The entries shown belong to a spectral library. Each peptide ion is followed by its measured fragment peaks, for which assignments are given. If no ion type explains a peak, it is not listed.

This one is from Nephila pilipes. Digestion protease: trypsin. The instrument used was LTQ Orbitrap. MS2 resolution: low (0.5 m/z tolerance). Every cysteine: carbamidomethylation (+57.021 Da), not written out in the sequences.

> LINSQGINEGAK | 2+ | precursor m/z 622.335
227.07	111	b_2
275.17	105	y_3
341.23	98	b_3
509.45	804	y_10++
518.38	270	y_5
538.27	254	b_5-H2O
556.17	350	b_5
670.32	117	y_7-H2O
688.41	796	y_7
689.24	171	y_7 isotope
698.31	74	a_7
726.29	115	b_7
799.44	92	y_8-NH3
816.59	138	y_8
903.13	371	y_9
1017.31	999	y_10
1018.39	177	y_10 isotope
1080.62	192	b_11-NH3
Est. probability: 0.99